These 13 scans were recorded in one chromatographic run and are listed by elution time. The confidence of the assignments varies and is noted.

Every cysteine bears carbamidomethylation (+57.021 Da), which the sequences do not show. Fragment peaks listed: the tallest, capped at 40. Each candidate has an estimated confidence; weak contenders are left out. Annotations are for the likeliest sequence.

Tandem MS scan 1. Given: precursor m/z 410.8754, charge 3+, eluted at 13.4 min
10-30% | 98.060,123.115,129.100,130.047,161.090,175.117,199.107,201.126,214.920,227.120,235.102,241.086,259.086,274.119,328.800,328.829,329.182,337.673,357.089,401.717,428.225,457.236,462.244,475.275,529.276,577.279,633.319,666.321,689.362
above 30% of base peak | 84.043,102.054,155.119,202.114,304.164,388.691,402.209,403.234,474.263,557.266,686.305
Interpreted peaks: 175.117 (y1 +R), 304.164 (y2 +E), 403.234 (y3 +V), 202.114 (y3(2+)), 474.263 (y4 +A), 337.673 (y6(2+) +EA), 428.225 (b4), 557.266 (b5 +E), 686.305 (b6 +E), 457.236 (y4-17), 84.043 (immonium E-18), 102.054 (immonium E)
Suggested sequence: RAEAEEAAVER 99%
Calculated monoisotopic mass: 1229.6000 Da; Protein match: Dihydroorotase (pyrC, I3R5S7); Residues: 204-214; Observed mass: 1229.604 Da; Residues the ladder does not order: R1-A4

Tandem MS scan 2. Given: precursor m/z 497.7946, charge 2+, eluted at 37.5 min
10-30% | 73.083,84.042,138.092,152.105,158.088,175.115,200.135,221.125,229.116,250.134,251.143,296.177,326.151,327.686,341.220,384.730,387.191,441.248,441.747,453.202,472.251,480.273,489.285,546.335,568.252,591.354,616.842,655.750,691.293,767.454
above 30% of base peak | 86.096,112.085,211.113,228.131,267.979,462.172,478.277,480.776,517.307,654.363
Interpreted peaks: 175.115 (y1 +R), 517.307 (y4 +LTQ), 654.363 (y5 +H), 327.686 (y5(2+)), 767.454 (y6 +L), 441.248 (y7(2+) +N), 228.131 (b2 +LN), 341.220 (b3 +L), 478.277 (b4 +H), 591.354 (b5 +L), 296.177 (b5(2+)), 387.191 (y3-17), 200.135 (a2), 489.285 (prec-17(2+)), 86.096 (immonium L/I), 112.085 (immonium R-17)
Suggested sequence: LNLHLTQR 99%
Calculated monoisotopic mass: 993.5720 Da; Protein match: Thymidylate synthase (thyA, I3R8M3); Residues: 183-190; Observed mass: 993.575 Da; Residues the ladder does not order: T6-Q7

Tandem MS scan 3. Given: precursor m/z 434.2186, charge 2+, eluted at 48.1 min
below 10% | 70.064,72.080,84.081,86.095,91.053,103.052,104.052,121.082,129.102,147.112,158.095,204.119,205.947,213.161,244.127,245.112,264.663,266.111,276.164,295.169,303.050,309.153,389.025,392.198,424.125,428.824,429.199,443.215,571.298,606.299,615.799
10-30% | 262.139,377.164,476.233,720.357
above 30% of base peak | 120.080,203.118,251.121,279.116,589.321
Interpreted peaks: 147.112 (y1 +K), 262.139 (y2 +D), 377.164 (y3 +D), 476.233 (y4 +V), 589.321 (y5 +L), 295.169 (y5(2+)), 720.357 (y6 +M), 279.116 (b2 +FM), 392.198 (b3 +L), 606.299 (b5 +VD), 129.102 (y1-18), 244.127 (y2-18), 245.112 (y2-17), 571.298 (y5-18), 251.121 (a2), 213.161 (internal LV), 443.215 (internal LVDD), 72.080 (immonium V), 84.081 (immonium K-17), 86.095 (immonium L/I), 104.052 (immonium M), 120.080 (immonium F), 121.082 (immonium F isotope)
Suggested sequence: FMLVDDK 99%
Calculated monoisotopic mass: 866.4208 Da; Protein match: ABC transporter (HFX_1477, I3R4M5); Residues: 143-149; Observed mass: 866.423 Da; Residues the ladder does not order: none

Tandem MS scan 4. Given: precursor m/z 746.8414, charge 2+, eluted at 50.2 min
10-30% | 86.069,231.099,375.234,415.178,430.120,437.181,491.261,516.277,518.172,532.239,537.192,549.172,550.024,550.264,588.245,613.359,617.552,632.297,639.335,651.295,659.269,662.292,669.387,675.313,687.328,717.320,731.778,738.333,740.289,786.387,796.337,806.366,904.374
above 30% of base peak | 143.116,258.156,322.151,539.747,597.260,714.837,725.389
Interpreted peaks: 322.151 (y2 +M(+15.99)R), 437.181 (y3 +D), 550.264 (y4 +L), 687.328 (y5 +H), 786.387 (y6 +V), 539.747 (y8(2+) +EY), 597.260 (y9(2+) +D), 415.178 (b4), 806.366 (b7 +EYV), 258.156 (y2-64), 588.245 (y9-18(2+)), 143.116 (a2), 714.837 (prec-64(2+)), 738.333 (prec-17(2+))
Suggested sequence: GIEDEYVHLDM(+15.99)R 99%
Calculated monoisotopic mass: 1491.6664 Da; Protein match: succinate dehydrogenase (sdhA, I3R8D5); Residues: 297-308; Observed mass: 1491.668 Da; Residues the ladder does not order: G1-E3, E5-Y6, M11-R12

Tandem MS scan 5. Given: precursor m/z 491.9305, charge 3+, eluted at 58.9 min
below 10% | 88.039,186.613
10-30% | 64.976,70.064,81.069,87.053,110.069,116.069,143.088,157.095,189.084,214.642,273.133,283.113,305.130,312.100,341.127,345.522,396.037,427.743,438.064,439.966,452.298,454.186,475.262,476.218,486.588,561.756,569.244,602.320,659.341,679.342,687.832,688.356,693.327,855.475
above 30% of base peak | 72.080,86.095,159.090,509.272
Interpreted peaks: 427.743 (y8(2+)), 509.272 (y9(2+) +Y), 602.320 (y10(2+) +W), 659.341 (y11(2+) +N), 687.832 (y12(2+) +G), 157.095 (b2 +VG), 679.342 (y12-17(2+)), 72.080 (immonium V), 86.095 (immonium L/I), 110.069 (immonium H), 159.090 (immonium W)
Suggested sequence: VGNWYTGSIHIAR 90%
Calculated monoisotopic mass: 1472.7524 Da; Protein match: Hydroxymethylglutaryl-CoA synthase (mvaB, I3R799); Residues: 326-338; Observed mass: 1472.770 Da; Residues the ladder does not order: T6-R13

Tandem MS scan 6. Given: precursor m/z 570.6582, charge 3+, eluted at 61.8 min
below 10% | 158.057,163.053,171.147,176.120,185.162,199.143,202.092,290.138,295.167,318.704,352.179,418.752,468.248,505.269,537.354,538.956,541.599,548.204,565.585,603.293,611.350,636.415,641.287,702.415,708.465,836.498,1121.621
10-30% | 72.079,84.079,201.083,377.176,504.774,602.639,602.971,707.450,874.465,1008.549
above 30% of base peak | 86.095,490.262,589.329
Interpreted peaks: 377.176 (y3 +SDR), 490.262 (y4 +I), 589.329 (y5 +V), 295.167 (y5(2+)), 702.415 (y6 +L), 874.465 (y8 +GD), 199.143 (b2 +VV), 636.415 (b6), 707.450 (b7 +A), 836.498 (b8 +E), 418.752 (b8(2+)), 1008.549 (b10 +GD), 504.774 (b10(2+)), 1121.621 (b11 +L), 171.147 (a2), 72.079 (immonium V), 86.095 (immonium L/I)
Suggested sequence: VVRPALAEGDLVISDR 99%
Calculated monoisotopic mass: 1708.9472 Da; Protein match: Probable thymidylate kinase (tmk, I3R6U2); Residues: 72-87; Observed mass: 1708.953 Da; Residues the ladder does not order: R3-L6, G9-D10, S14-R16

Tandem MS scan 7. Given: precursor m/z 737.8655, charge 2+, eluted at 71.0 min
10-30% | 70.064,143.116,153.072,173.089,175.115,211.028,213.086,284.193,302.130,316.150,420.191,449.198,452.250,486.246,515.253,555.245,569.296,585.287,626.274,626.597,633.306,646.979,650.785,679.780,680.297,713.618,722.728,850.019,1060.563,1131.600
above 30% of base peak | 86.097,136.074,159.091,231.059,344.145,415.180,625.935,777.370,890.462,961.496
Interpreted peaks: 777.370 (y7), 890.462 (y8 +L), 961.496 (y9 +A), 1060.563 (y10 +V), 1131.600 (y11 +A), 231.059 (b2 +DD), 344.145 (b3 +I), 415.180 (b4 +A), 585.287 (b6 +VA), 316.150 (a3), 86.097 (immonium L/I)
Suggested sequence: DDIAVALDSVDVSR 90%
Calculated monoisotopic mass: 1473.7311 Da; Protein match: Uncharacterized protein (HFX_2910, I3R8M0); Residues: 38-51; Observed mass: 1473.716 Da; Residues the ladder does not order: D8-R14

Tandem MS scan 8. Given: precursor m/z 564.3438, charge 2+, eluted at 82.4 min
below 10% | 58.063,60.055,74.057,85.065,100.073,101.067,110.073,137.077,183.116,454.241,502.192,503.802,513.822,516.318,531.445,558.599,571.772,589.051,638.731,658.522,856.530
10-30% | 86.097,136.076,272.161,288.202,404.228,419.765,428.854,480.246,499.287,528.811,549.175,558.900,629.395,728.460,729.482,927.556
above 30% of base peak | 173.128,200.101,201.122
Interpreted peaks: 288.202 (y2 +LR), 516.318 (y4 +LD), 629.395 (y5 +L), 728.460 (y6 +V), 856.530 (y7 +Q), 927.556 (y8 +A), 513.822 (y9(2+) +V), 201.122 (b2 +TV), 272.161 (b3 +A), 499.287 (b5 +QV), 419.765 (y7-18(2+)), 183.116 (b2-18), 173.128 (a2), 200.101 (internal AQ), 86.097 (immonium L/I)
Suggested sequence: TVAQVLLDLR 99%
Calculated monoisotopic mass: 1126.6710 Da; Protein match: CopG family transcriptional regulator (HFX_2647, I3R7W5); Residues: 157-166; Observed mass: 1126.673 Da; Residues the ladder does not order: L7-D8, L9-R10

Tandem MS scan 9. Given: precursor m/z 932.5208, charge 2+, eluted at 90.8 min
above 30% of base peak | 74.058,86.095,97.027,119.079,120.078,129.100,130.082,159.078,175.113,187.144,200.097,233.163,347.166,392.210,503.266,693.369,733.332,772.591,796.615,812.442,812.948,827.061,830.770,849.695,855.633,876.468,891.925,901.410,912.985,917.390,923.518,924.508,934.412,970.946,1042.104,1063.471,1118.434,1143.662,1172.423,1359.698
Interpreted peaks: 392.210 (y4), 923.518 (prec-18(2+)), 86.095 (immonium L/I), 120.078 (immonium F)
Suggested sequence: IGAAFDFGTLRPILTSGK 60% / none of these 40%
Observed mass: 1863.027 Da

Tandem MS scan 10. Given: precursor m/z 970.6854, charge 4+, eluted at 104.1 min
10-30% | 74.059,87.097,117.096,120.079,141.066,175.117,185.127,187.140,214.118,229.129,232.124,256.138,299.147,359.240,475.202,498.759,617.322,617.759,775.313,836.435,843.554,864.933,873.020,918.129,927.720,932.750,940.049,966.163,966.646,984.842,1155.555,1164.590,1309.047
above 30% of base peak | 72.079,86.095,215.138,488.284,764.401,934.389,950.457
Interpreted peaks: 175.117 (y1 +R), 359.240 (y3 +LA), 488.284 (y4 +E), 617.322 (y5 +E), 764.401 (y6 +F), 950.457 (y8 +DA), 1164.590 (y10 +TL), 185.127 (b2 +IA), 1309.047 (b23(2+)), 873.020 (b23(3+)), 229.129 (y2-17), 966.163 (prec-18(4+)), 214.118 (internal AAA), 215.138 (internal TL), 72.079 (immonium V), 74.059 (immonium T), 86.095 (immonium L/I), 120.079 (immonium F), 87.097 (immonium L/I isotope)
Suggested sequence: IAAAADDHGVFLWCDM(+15.99)EDHETTDVTLDAFEELAR 85% / none of these 15%
Calculated monoisotopic mass: 3878.7040 Da; Protein match: proline dehydrogenase (yusM, I3R1E5); Residues: 93-126; Observed mass: 3878.712 Da; Residues the ladder does not order: I1-A2, A3-D23, T25-L26, D27-A28, L32-A33

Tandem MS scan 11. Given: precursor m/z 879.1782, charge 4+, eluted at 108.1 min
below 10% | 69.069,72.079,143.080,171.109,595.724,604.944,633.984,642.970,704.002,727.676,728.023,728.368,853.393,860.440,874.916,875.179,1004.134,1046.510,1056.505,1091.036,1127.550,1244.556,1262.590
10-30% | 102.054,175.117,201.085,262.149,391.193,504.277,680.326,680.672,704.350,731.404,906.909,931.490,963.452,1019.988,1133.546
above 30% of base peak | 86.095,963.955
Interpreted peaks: 175.117 (y1 +R), 262.149 (y2 +S), 391.193 (y3 +E), 504.277 (y4 +L), 731.404 (y6 +NI), 860.440 (y7 +E), 931.490 (y8 +A), 1046.510 (y9 +D), 1133.546 (y10 +S), 1262.590 (y11 +E), 906.909 (b16(2+)), 604.944 (b16(3+)), 963.452 (b17(2+) +I), 1019.988 (b18(2+) +I), 680.326 (b18(3+)), 704.002 (b19(3+) +A), 1091.036 (b20(2+) +A), 727.676 (b20(3+)), 1004.134 (b28(3+)), 1244.556 (y11-18), 874.916 (prec-17(4+)), 143.080 (internal AA), 201.085 (internal AE), 86.095 (immonium L/I), 102.054 (immonium E), 963.955 (b17(2+) isotope)
Suggested sequence: ARAEEIRQDGQEQADDIIAAAESDAENILESR 90%
Calculated monoisotopic mass: 3512.6615 Da; Protein match: A-type ATP synthase subunit E (atpE, I3R1C8); Residues: 16-47; Observed mass: 3512.684 Da; Residues the ladder does not order: A1-D16, N27-I28

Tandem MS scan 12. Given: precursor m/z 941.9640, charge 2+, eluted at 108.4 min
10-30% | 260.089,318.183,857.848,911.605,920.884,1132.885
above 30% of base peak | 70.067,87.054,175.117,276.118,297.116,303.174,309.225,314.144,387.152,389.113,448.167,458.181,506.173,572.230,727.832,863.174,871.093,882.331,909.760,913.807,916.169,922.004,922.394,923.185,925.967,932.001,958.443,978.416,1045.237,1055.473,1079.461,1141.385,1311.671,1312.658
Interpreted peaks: 175.117 (y1 +R), 303.174 (y2 +Q), 1311.671 (y10), 387.152 (b3 +(+42.01)-SEQ), 458.181 (b4 +A), 572.230 (b5 +N), 314.144 (internal QAN), 70.067 (immonium P), 87.054 (immonium N)
Suggested sequence: (+42.01)-SEQANPFTQFFQLQR 90%
Calculated monoisotopic mass: 1881.9010 Da; Protein match: PHA granule-associated protein PhaP (phaP, I3R9Z2); Residues: 2-16; Observed mass: 1881.913 Da; Residues the ladder does not order: S1-Q3, P6-L13

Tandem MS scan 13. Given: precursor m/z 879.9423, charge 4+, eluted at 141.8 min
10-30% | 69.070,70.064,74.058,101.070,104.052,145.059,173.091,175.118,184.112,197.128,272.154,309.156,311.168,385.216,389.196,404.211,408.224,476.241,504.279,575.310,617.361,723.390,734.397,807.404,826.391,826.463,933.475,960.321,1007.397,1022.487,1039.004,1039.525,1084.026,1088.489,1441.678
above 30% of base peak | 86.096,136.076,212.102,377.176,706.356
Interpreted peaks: 175.118 (y1 +R), 377.176 (y3 +SD), 476.241 (y4 +V), 575.310 (y5 +V), 706.356 (y6 +M), 807.404 (y7 +T), 1022.487 (y9 +SQ), 173.091 (b2 +TA), 504.279 (b5 +LAF), 617.361 (b6 +L), 1441.678 (b13), 826.391 (y15-17(2+)), 74.058 (a1), 197.128 (internal PV), 212.102 (internal PN), 309.156 (internal PNP), 311.168 (internal NPV), 408.224 (internal PNPV), 70.064 (immonium P), 86.096 (immonium L/I), 101.070 (immonium Q), 104.052 (immonium M), 136.076 (immonium Y)
Suggested sequence: TALAFLGMNYMDLPNPVFIGDTLSQTMVVSDR 90%
Calculated monoisotopic mass: 3515.7139 Da; Protein match: Monoamine oxidase (maoC2, I3RB72); Residues: 83-114; Observed mass: 3515.740 Da; Residues the ladder does not order: T1-A2, L3-F5, G7-L13, P14-L23, S24-Q25, S30-D31

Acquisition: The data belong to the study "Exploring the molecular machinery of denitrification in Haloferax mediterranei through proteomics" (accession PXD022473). Sample origin: Haloferax mediterranei ATCC 33500. Recorded for this sample: strain: R-4 (ATCC 33500); material: membrane fraction (detergent micelles); genotype: wild type; treatment: anaerobic with 50 mM nitrate (denitrifying); time: 6 days anaerobic incubation; medium: 20% salt water with 0.5% yeast extract; extract: Triton X-100 solubilised membrane proteins; method: reversed-phase peptide LC, positive ESI QTOF, Auto MS/MS. The proteins were cleaved with trypsin. The spectra were recorded with CID fragmentation.